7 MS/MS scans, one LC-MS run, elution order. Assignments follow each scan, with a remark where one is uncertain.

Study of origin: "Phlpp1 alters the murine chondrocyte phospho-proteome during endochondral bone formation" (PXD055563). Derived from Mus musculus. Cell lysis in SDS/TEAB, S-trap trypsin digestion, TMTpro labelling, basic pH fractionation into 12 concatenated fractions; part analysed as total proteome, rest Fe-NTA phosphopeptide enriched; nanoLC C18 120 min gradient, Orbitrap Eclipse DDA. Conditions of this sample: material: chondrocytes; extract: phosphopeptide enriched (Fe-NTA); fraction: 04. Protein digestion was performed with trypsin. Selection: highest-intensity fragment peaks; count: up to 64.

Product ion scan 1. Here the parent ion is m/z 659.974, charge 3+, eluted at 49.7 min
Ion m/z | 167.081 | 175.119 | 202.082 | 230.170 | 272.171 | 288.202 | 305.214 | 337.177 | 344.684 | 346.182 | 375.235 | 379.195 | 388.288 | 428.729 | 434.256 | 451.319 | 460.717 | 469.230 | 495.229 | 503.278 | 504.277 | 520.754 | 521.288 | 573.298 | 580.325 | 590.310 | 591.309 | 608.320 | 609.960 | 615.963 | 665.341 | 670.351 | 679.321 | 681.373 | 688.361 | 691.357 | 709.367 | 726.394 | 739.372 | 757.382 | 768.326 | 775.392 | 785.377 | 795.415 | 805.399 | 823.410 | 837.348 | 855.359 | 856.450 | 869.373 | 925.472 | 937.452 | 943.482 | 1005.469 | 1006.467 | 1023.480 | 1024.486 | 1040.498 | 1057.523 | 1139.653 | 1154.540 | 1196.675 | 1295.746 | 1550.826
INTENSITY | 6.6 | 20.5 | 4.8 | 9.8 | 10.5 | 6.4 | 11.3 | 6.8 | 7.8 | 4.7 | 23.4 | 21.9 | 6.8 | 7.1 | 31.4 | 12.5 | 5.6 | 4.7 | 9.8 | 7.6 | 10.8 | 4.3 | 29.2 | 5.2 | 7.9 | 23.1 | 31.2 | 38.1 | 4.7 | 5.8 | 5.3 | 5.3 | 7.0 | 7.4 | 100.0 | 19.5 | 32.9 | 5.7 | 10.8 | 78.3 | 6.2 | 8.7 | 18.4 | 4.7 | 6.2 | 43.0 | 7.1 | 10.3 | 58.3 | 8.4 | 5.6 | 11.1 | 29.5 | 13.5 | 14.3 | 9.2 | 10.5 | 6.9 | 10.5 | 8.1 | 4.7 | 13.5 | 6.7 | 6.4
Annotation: 175.12 -> y1 +R | 288.20 -> y2 +L | 375.24 -> y3 +S | 504.28 -> y4 +E | 591.31 -> y5 +S | 688.36 -> y6 +P | 344.68 -> y6^2+ | 855.36 -> y7 +S(+79.97) | 434.26 -> b1 +(+304.21)-E | 521.29 -> b2 +S | 608.32 -> b3 +S | 709.37 -> b4 +T | 823.41 -> b5 +N | 937.45 -> b6 +N | 1024.49 -> b7 +S | 573.30 -> y5-H2O | 670.35 -> y6-H2O | 757.38 -> y7-H3PO4 | 837.35 -> y7-H2O | 379.20 -> y7-H3PO4^2+ | 856.45 -> y8-H3PO4 | 428.73 -> y8-H3PO4^2+ | 943.48 -> y9-H3PO4 | 1057.52 -> y10-H3PO4 | 503.28 -> b2-H2O | 590.31 -> b3-H2O | 691.36 -> b4-H2O | 805.40 -> b5-H2O | 1006.47 -> b7-H2O | 580.33 -> a3 | 681.37 -> a4 | 795.42 -> a5 | 202.08 -> int. NS | 305.21 -> tag ion
Putative IDs:
- (+304.21)-ESSTNNSVS(+79.97)PSESLR (confident)

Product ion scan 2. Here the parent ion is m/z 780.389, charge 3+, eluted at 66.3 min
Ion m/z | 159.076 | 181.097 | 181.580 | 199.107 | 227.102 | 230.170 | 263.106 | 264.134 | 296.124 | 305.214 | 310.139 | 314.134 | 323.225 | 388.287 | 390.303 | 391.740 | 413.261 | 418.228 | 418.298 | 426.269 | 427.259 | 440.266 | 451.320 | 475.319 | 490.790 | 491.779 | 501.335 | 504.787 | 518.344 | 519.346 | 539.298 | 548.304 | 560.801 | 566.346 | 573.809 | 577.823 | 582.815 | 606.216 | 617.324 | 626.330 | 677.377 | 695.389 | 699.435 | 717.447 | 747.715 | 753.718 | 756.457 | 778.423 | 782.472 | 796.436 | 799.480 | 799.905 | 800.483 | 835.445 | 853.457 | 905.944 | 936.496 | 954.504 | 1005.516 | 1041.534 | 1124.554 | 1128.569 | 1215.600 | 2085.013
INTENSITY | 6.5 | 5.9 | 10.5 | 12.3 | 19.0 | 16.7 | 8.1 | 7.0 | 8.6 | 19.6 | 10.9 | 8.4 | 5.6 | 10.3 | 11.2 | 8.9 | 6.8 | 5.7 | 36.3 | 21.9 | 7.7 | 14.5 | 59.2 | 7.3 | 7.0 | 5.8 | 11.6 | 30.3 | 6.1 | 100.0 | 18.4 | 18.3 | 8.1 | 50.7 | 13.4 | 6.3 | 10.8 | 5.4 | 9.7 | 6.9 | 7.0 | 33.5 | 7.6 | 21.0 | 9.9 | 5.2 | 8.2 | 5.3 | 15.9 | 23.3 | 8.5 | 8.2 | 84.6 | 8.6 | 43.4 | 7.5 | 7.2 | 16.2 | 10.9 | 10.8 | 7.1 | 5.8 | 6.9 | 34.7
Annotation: 451.32 -> y1 +K(+304.21) | 566.35 -> y2 +D | 695.39 -> y3 +E | 796.44 -> y4 +T | 853.46 -> y5 +G | 954.50 -> y6 +T | 1041.53 -> y7 +S | 1128.57 -> y8 +S | 1215.60 -> y9 +S | 418.30 -> b1 +(+304.21)-L | 519.35 -> b2 +T | 717.45 -> b4 +PT | 1124.55 -> b7 +T(+79.97)PE | 677.38 -> y3-H2O | 778.42 -> y4-H2O | 835.45 -> y5-H2O | 418.23 -> y5-H2O^2+ | 936.50 -> y6-H2O | 501.34 -> b2-H2O | 699.44 -> b4-H2O | 800.48 -> b5-H3PO4 | 390.30 -> a1 | 159.08 -> int. TG | 181.10 -> int. TP-H2O | 199.11 -> int. TP | 227.10 -> int. PE | 296.12 -> int. PES-H2O | 314.13 -> int. PES | 606.22 -> int. PTT(+79.97)PE | 305.21 -> tag ion
Putative IDs:
- (+304.21)-LTPTT(+79.97)PESSSTGTEDK(+304.21) (confident)

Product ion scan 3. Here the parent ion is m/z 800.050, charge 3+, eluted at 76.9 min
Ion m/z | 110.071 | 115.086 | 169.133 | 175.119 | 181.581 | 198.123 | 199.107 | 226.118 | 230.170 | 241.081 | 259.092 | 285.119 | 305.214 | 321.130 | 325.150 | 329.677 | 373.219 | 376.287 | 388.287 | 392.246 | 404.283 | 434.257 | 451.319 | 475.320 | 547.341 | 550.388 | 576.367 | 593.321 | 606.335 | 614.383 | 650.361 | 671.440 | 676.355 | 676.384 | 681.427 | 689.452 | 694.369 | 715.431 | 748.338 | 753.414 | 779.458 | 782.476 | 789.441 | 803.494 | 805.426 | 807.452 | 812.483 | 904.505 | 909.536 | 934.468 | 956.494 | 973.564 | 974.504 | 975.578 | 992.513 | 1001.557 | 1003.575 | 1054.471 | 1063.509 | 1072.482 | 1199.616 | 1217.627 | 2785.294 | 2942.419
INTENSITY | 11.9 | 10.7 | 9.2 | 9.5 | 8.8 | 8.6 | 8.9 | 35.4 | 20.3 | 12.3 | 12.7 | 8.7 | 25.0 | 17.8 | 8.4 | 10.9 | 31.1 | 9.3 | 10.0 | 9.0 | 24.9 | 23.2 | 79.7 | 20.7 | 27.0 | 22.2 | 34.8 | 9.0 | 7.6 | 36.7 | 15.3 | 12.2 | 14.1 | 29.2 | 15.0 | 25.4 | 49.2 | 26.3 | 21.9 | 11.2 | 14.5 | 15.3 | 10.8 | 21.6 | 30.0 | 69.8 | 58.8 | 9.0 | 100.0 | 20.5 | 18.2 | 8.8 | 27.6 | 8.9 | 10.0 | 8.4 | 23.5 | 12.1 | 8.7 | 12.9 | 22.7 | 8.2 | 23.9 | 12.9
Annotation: 175.12 -> y1 +R | 373.22 -> y3 +PT | 748.34 -> y6 +PPT(+79.97) | 392.25 -> b1 +(+304.21)-S | 593.32 -> b3 +NS | 694.37 -> b4 +T | 807.45 -> b5 +L | 904.51 -> b6 +P | 1003.58 -> b7 +V | 650.36 -> y6-H3PO4 | 1072.48 -> y10-H3PO4 | 676.36 -> b4-H2O | 789.44 -> b5-H2O | 779.46 -> a5 | 975.58 -> a7 | 305.21 -> tag ion
Putative IDs:
- (+304.21)-SNSTLPVPQPSS(+79.97)APPT(+79.97)PTR (tentative)
- (+304.21)-SNSTLPVPQPS(+79.97)SAPPT(+79.97)PTR (tentative)
The fragments leave the site open.

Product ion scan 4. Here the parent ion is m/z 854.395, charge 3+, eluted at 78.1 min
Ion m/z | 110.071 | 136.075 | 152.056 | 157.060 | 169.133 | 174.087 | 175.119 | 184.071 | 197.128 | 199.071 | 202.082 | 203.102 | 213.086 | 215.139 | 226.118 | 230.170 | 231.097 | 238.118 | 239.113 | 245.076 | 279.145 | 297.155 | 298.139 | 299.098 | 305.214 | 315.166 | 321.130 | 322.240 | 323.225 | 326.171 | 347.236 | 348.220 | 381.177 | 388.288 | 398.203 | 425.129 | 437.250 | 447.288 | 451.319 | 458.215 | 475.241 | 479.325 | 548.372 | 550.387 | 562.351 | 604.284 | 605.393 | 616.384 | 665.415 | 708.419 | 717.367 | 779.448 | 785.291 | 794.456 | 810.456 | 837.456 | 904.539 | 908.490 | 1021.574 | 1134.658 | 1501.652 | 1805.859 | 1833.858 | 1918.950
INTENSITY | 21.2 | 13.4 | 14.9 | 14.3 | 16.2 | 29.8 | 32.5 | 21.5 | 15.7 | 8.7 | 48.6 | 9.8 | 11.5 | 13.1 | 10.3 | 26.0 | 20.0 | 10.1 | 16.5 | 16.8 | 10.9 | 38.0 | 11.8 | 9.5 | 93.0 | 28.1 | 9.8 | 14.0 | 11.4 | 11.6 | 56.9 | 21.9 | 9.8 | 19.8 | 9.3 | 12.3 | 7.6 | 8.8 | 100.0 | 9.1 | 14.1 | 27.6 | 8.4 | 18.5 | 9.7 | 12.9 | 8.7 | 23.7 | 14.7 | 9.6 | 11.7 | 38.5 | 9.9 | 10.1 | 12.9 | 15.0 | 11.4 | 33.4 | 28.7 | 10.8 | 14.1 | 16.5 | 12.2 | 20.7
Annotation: 175.12 -> y1 +R | 475.24 -> y3 +YH | 604.28 -> y4 +E | 717.37 -> y5 +L | 458.22 -> y3-NH3 | 1501.65 -> y12-H2O | 110.07 -> immonium H | 136.08 -> immonium Y | 305.21 -> tag ion
Putative IDs:
- (+304.21)-NS(+79.97)ITEISDNEDELLEYHR (doubtful)
- (+304.21)-NSIT(+79.97)EISDNEDELLEYHR (doubtful)
The fragments leave the site open.

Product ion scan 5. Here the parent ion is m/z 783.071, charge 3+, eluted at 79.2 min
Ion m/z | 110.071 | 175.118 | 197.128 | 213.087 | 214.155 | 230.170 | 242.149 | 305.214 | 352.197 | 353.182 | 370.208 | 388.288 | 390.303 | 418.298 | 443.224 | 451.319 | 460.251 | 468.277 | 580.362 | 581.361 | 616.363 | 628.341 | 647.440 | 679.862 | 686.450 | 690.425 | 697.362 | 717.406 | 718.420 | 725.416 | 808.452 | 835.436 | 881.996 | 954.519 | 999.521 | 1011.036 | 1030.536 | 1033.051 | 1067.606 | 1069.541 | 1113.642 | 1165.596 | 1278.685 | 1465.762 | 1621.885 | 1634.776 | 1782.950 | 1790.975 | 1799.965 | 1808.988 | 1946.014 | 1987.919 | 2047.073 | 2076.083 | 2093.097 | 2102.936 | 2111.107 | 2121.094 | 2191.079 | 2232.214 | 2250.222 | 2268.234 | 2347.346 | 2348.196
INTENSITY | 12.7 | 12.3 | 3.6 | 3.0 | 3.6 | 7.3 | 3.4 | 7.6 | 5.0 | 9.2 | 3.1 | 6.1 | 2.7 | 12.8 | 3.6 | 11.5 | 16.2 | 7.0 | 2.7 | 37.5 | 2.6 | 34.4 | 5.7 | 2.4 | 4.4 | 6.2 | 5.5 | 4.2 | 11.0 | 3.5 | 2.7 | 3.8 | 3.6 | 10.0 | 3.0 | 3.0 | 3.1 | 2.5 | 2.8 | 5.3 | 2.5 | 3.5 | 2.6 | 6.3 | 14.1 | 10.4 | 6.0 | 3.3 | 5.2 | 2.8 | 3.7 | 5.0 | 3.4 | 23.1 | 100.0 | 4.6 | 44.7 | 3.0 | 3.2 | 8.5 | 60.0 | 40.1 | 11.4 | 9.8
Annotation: 175.12 -> y1 +R | 460.25 -> y4 +PST | 628.34 -> y6 +PA | 468.28 -> b1 +(+304.21)-Y | 581.36 -> b2 +L | 725.42 -> b4 +GS | 954.52 -> b6 +TQ | 1067.61 -> b7 +L | 443.22 -> y4-NH3 | 697.36 -> y7-H3PO4 | 1069.54 -> y10-H3PO4 | 808.45 -> b5-H2O | 1621.89 -> b12-H3PO4 | 353.18 -> int. PAPS | 305.21 -> tag ion
Putative IDs:
- (+304.21)-YLGSTQLLSERS(+79.97)PAPSTR (fairly confident)

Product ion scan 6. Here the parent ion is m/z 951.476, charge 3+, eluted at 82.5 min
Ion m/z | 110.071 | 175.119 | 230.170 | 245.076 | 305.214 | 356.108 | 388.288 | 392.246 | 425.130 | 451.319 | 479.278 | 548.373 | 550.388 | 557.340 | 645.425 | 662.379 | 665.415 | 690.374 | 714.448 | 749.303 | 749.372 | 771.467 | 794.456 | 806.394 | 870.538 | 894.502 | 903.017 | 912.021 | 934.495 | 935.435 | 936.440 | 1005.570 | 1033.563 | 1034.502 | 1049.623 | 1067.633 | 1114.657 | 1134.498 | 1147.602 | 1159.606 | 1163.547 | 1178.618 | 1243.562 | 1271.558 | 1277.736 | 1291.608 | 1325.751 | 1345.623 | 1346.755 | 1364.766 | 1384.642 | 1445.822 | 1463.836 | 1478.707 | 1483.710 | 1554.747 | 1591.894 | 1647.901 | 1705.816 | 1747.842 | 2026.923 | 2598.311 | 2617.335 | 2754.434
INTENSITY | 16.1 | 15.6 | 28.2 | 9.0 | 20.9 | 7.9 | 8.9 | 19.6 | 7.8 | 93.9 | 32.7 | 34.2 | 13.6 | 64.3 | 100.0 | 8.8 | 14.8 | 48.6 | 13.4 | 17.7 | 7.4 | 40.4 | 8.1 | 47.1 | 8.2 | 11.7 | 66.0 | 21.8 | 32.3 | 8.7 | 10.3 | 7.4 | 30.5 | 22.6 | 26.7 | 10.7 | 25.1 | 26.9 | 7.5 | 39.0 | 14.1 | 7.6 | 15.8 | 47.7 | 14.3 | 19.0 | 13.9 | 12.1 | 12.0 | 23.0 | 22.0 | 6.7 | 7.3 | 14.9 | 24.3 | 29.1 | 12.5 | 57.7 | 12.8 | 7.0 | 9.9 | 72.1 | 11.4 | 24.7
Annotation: 175.12 -> y1 +R | 749.37 -> y5 | 806.39 -> y6 +G | 935.44 -> y7 +E | 1034.50 -> y8 +V | 1163.55 -> y9 +E | 1291.61 -> y10 +Q | 1705.82 -> y14 | 1147.60 -> b4 | 1049.62 -> b4-H3PO4 | 1277.74 -> b6-H3PO4 | 1364.77 -> b7-H3PO4 | 1463.84 -> b8-H3PO4 | 1591.89 -> b9-H3PO4 | 305.21 -> tag ion | 936.44 -> y7 isotope
Putative IDs:
- (+304.21)-K(+304.21)S(+79.97)QDVESVQEVEGPYWQR (confident)

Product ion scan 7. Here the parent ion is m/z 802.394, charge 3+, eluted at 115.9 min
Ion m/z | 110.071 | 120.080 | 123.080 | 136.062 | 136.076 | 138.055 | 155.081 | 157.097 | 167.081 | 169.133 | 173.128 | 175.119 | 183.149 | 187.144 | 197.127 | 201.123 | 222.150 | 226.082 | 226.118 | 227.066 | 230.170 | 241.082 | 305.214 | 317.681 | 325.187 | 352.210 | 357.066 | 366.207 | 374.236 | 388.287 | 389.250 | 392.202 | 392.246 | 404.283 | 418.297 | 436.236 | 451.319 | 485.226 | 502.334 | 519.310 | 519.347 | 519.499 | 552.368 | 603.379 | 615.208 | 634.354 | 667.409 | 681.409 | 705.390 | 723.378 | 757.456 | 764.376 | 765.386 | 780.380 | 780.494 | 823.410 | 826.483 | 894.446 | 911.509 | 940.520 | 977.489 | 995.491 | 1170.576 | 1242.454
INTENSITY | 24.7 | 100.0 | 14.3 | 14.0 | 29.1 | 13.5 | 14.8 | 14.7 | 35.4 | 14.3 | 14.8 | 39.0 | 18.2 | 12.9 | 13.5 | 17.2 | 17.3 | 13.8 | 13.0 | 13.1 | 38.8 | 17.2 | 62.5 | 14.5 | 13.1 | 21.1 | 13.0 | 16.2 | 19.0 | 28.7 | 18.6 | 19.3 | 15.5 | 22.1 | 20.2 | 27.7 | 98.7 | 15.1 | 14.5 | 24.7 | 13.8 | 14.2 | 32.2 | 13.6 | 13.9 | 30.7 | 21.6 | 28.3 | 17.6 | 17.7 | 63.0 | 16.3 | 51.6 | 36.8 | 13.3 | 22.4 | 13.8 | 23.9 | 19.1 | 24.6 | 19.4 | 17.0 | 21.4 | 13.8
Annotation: 175.12 -> y1 +R | 389.25 -> y3 +TL | 502.33 -> y4 +L | 603.38 -> y5 +T | 757.46 -> y7 +PG | 826.48 -> y8-H3PO4 | 940.52 -> y9-H3PO4 | 1170.58 -> y11-H3PO4 | 765.39 -> b4-H2O | 305.21 -> tag ion
Putative IDs:
- (+304.21)-S(+79.97)PLTILQDDNS(+79.97)PGTLTLR (tentative)
- (+304.21)-SPLT(+79.97)ILQDDNS(+79.97)PGTLTLR (tentative)
The fragments leave the site open.